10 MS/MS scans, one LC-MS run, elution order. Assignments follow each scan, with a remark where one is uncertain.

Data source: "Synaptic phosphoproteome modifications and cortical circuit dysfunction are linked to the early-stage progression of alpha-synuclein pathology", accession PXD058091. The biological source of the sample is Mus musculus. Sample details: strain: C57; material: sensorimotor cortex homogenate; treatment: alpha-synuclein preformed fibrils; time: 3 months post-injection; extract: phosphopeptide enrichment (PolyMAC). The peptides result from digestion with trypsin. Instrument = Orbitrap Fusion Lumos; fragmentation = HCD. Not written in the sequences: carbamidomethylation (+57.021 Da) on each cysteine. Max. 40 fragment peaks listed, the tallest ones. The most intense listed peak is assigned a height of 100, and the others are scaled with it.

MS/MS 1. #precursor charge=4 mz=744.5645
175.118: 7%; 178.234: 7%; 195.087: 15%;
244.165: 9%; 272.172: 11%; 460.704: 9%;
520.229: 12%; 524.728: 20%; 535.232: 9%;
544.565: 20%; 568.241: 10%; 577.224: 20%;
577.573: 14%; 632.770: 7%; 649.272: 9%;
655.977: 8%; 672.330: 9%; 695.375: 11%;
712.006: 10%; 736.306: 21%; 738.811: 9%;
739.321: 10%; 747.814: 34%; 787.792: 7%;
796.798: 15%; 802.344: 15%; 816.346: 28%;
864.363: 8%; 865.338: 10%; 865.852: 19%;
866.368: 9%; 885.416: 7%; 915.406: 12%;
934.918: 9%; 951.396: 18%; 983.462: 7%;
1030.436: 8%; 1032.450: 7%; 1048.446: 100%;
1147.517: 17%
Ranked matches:
1) AES(ph)GRNHGESQETEHVVPSQSECQGR - 85%
2) AESGRNHGES(ph)QETEHVVPSQSECQGR - 10%
Modifications: phosphorylation on S3 | Precursor error: +0.9 ppm | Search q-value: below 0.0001 | Precursor neutral mass: 2974.229 Da
Fragment matches for the leading candidate:
* 175.118 = y1
* 195.087 = HG internal
* 460.704 = b9-H3PO4 2+
* 520.229 = y4
* 524.728 = y9 2+
* 568.241 = b11-H3PO4 2+
* 577.224 = b15 3+
* 632.770 = b12-H3PO4 2+
* 649.272 = y5
* 736.306 = y6
* 747.814 = b14-H3PO4 2+
* 787.792 = b14-H2O 2+
* 796.798 = b14 2+
* 816.346 = b15-H3PO4 2+
* 864.363 = y7
* 865.338 = b15 2+
* 915.406 = b17-H3PO4 2+
* 951.396 = y8
* 1030.436 = y9-H2O
* 1048.446 = y9
* 1147.517 = y10

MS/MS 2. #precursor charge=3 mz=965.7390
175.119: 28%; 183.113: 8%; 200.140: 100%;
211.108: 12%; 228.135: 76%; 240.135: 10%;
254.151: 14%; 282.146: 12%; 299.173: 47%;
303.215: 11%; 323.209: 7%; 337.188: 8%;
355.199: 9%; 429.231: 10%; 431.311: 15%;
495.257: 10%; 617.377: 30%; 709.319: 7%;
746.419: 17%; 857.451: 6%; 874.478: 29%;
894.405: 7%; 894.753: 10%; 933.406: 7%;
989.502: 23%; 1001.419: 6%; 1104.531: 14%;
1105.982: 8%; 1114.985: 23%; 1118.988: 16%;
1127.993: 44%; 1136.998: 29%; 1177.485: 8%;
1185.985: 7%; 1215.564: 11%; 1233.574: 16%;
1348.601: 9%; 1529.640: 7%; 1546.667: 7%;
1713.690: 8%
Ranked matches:
1) NLAKPGVTS(ph)TSDS(ph)EDEDDQEGEKKR - 20%
2) NLAKPGVTSTS(ph)DS(ph)EDEDDQEGEKKR - 20%
3) NLAKPGVT(ph)STSDS(ph)EDEDDQEGEKKR - 15%
4) NLAKPGVTST(ph)SDS(ph)EDEDDQEGEKKR - 10%
Precursor neutral mass: 2894.195 Da
Fragment matches for the leading candidate:
* 175.119 = y1
* 200.140 = a2
* 211.108 = b2-NH3
* 228.135 = b2
* 254.151 = b5-NH3 2+
* 282.146 = b3-NH3
* 299.173 = b3
* 303.215 = y2
* 355.199 = PGVT internal
* 429.231 = y7-NH3 2+
* 431.311 = y3
* 495.257 = y8 2+
* 617.377 = y5
* 746.419 = y6
* 857.451 = y7-NH3
* 874.478 = y7
* 989.502 = y8
* 1104.531 = y9
* 1185.985 = y21-H3PO4 2+
* 1215.564 = y10-H2O
* 1233.574 = y10
* 1348.601 = y11
* 1546.667 = y13-H3PO4

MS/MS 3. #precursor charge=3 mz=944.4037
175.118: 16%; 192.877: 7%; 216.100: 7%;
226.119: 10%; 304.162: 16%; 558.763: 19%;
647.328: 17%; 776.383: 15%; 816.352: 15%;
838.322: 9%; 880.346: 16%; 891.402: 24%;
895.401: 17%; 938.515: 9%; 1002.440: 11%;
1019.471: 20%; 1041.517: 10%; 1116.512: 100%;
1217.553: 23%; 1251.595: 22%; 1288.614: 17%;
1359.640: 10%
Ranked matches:
1) KS(ph)ADAGSQKDSDDSAATPQDETIEER - 25%
2) KSADAGS(ph)QKDSDDSAATPQDETIEER - 25%
3) KSADAGSQKDS(ph)DDSAATPQDETIEER - 25%
4) KSADAGSQKDSDDS(ph)AATPQDETIEER - 15%
Organism: Mus musculus | Precursor neutral mass: 2830.189 Da
Fragment matches for the leading candidate:
* 175.118 = y1
* 216.100 = SQ internal
* 226.119 = PQ internal
* 304.162 = y2
* 558.763 = y9 2+
* 647.328 = y5
* 776.383 = y6
* 891.402 = y7
* 1002.440 = y8-NH3
* 1019.471 = y8
* 1116.512 = y9
* 1217.553 = y10
* 1288.614 = y11
* 1359.640 = y12

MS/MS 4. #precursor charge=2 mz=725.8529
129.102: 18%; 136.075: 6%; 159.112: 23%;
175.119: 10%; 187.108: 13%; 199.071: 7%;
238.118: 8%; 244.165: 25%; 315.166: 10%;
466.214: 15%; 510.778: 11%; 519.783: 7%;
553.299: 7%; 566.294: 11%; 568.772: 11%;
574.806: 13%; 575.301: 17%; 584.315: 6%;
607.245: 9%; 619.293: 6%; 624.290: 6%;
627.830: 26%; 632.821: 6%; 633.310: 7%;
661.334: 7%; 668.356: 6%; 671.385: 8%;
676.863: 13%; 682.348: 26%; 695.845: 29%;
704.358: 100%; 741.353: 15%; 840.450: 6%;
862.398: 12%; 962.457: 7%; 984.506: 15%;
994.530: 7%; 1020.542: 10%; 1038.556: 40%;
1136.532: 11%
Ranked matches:
1) SVQPTS(ph)EERIPK - 80%
2) SVQPT(ph)SEERIPK - 10%
Organism: Mus musculus | Precursor neutral mass: 1449.691 Da
Fragment matches for the leading candidate:
* 129.102 = y1-H2O
* 159.112 = a2
* 187.108 = b2
* 244.165 = y2
* 315.166 = b3
* 519.783 = y9-H3PO4 2+
* 568.772 = y9 2+
* 624.290 = y10-NH3 2+
* 676.863 = precursor-H3PO4 2+
* 840.450 = y7-H3PO4
* 1038.556 = y9-H3PO4
* 1136.532 = y9

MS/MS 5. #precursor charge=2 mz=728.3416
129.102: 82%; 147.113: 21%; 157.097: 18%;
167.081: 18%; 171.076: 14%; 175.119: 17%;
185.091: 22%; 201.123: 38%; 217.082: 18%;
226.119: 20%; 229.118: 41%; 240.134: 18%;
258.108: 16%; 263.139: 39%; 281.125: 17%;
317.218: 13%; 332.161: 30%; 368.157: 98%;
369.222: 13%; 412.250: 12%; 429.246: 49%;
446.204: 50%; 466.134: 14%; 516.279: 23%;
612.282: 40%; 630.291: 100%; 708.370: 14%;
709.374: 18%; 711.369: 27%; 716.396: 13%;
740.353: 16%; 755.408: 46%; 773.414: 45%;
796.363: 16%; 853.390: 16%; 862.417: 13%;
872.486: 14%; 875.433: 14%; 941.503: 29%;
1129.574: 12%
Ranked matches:
1) VESTS(ph)VGSISPGGAK - 85%
2) VES(ph)TSVGSISPGGAK - 10%
3) VEST(ph)SVGSISPGGAK - 5%
Modifications: phosphorylation on S5 | Precursor error: +2.2 ppm | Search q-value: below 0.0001 | Organism: Mus musculus | Precursor neutral mass: 1454.669 Da
Fragment matches for the leading candidate:
* 129.102 = y1-H2O
* 147.113 = y1
* 201.123 = a2
* 229.118 = b2
* 429.246 = y5
* 516.279 = y6
* 716.396 = y8
* 755.408 = y9-H2O
* 773.414 = y9
* 872.486 = y10
* 941.503 = y11-H3PO4
* 1129.574 = y13-H3PO4

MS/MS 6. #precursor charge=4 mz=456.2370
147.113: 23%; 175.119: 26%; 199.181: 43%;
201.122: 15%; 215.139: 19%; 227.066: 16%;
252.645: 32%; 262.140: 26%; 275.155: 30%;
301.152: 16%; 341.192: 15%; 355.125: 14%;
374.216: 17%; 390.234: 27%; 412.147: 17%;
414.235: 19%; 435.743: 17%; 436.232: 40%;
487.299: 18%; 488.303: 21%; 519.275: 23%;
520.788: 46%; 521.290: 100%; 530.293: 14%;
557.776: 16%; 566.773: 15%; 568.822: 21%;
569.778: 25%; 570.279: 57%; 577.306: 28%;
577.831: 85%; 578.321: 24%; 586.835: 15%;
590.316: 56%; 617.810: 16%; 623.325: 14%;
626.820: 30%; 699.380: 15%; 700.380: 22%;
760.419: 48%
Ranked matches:
1) GKDLYLEDQGLAEKDK - 99%
Modifications: none | Precursor error: +1.8 ppm | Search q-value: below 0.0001 | Organism: Mus musculus | Precursor neutral mass: 1820.919 Da
Fragment matches:
* 147.113 = y1
* 262.140 = y2
* 301.152 = b3
* 390.234 = y3
* 414.235 = b4
* 435.743 = y8-H2O 2+
* 436.232 = y8-NH3 2+
* 519.275 = y4
* 557.776 = y10-H2O 2+
* 566.773 = y10 2+
* 577.306 = b5
* 590.316 = y5
* 623.325 = y11 2+
* 760.419 = y7

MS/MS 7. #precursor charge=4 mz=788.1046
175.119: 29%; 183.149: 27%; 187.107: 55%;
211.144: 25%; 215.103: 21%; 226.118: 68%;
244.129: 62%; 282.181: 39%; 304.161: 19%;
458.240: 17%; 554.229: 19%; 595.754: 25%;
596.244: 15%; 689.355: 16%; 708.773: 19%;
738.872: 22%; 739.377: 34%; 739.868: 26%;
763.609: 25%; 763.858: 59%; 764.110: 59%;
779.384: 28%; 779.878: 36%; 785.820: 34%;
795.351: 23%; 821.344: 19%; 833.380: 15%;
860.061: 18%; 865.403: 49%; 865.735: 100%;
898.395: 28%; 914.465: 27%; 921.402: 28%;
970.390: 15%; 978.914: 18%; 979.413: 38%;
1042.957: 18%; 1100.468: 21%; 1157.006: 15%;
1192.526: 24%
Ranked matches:
1) DVDKPLAIDKDSLAHQDT(ph)CENDREER - 98%
Modifications: phosphorylation on T18 | Precursor error: +3.9 ppm | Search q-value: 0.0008 | Organism: Mus musculus | Precursor neutral mass: 3148.389 Da
Fragment matches:
* 175.119 = y1
* 187.107 = a2
* 215.103 = b2
* 282.181 = PLA internal
* 304.161 = y2
* 554.229 = y8 2+
* 595.754 = y9-H3PO4 2+
* 763.609 = precursor-H3PO4 4+
* 763.858 = precursor-H3PO4 4+ iso1
* 764.110 = precursor-H3PO4 4+ iso2
* 785.820 = y12-H3PO4 2+
* 821.344 = y13-H3PO4 2+
* 921.402 = y15-H3PO4 2+
* 970.390 = y15 2+
* 978.914 = y16-H3PO4 2+
* 979.413 = y16-H3PO4 2+ iso1
* 1042.957 = y17-H3PO4 2+
* 1100.468 = y18-H3PO4 2+
* 1157.006 = y19-H3PO4 2+
* 1192.526 = y20-H3PO4 2+

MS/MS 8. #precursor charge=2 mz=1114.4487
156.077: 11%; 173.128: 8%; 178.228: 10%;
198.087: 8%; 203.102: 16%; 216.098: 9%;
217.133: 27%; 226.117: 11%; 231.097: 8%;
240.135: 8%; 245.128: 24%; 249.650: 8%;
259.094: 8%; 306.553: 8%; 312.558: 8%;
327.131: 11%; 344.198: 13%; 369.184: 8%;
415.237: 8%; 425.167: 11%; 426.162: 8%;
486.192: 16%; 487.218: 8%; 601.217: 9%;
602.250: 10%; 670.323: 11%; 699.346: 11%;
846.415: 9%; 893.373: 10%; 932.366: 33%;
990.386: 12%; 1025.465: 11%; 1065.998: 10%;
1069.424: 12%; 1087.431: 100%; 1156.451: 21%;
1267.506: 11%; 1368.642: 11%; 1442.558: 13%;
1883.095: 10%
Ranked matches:
1) QSEPFVASQS(ph)PPYEDGSADH - 95%
Modifications: phosphorylation on S10 | Precursor error: +3.8 ppm | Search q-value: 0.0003 | Organism: Mus musculus | Precursor neutral mass: 2226.883 Da
Fragment matches:
* 156.077 = y1
* 198.087 = b2-H2O
* 216.098 = b2
* 217.133 = PF-CO internal
* 245.128 = PF internal
* 327.131 = b3-H2O
* 344.198 = PFV internal
* 415.237 = PFVA internal
* 425.167 = b4-NH3
* 486.192 = y5
* 487.218 = PPYE internal
* 601.217 = y6
* 602.250 = PPYED internal
* 670.323 = b6-H2O
* 846.415 = b8
* 893.373 = y17-H3PO4 2+
* 990.386 = y9
* 1069.424 = y10-H2O
* 1087.431 = y10
* 1156.451 = y11-H3PO4
* 1442.558 = y14-H3PO4

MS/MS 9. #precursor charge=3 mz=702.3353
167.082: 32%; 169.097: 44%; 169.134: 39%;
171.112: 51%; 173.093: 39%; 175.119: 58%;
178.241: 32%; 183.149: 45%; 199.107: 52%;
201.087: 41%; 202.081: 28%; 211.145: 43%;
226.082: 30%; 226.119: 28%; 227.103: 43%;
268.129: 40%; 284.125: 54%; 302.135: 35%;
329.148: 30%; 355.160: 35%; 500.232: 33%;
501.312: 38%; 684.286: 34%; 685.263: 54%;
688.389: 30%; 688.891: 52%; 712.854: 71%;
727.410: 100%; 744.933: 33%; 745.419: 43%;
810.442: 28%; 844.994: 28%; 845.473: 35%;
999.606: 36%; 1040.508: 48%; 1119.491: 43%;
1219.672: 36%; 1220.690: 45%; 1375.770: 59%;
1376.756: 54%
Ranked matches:
1) AETAPLPTSVDDT(ph)PEVLNR - 90%
Modifications: phosphorylation on T13 | Precursor error: +5.5 ppm | Organism: Mus musculus | Precursor neutral mass: 2103.984 Da
Fragment matches:
* 173.093 = a2
* 175.119 = y1
* 201.087 = b2
* 284.125 = b3-H2O
* 302.135 = b3
* 355.160 = b4-H2O
* 500.232 = PTSVD internal
* 501.312 = y4
* 712.854 = y13-H3PO4 2+
* 727.410 = y6
* 810.442 = y7-H3PO4
* 1040.508 = y9-H3PO4

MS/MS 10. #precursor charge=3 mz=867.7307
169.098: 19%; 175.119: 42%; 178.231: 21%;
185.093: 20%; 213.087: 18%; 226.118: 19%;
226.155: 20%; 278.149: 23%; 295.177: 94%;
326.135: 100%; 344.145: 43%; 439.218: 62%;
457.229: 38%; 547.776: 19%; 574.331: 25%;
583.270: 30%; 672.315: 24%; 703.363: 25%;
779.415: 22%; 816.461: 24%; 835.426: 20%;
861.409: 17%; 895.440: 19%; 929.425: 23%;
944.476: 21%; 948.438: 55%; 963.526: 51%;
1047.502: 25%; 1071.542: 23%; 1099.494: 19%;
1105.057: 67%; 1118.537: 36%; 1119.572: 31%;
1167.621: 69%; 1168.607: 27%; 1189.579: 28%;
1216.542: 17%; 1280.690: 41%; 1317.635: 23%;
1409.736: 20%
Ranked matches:
1) (ac)-AETLSGLGDASAAGAAAVSSAAS(ph)ETGTR - 55%
2) (ac)-AETLSGLGDASAAGAAAVSS(ph)AASETGTR - 25%
3) (ac)-AETLSGLGDASAAGAAAVSSAASET(ph)GTR - 10%
Organism: Mus musculus | Precursor neutral mass: 2600.170 Da
Fragment matches for the leading candidate:
* 175.119 = y1
* 326.135 = b3-H2O
* 344.145 = b3
* 439.218 = b4-H2O
* 457.229 = b4
* 583.270 = b6-H2O
* 861.409 = y9-H3PO4
* 948.438 = y10-H3PO4
* 1047.502 = y11-H3PO4
* 1118.537 = y12-H3PO4
* 1189.579 = y13-H3PO4
* 1216.542 = y12
* 1317.635 = y15-H3PO4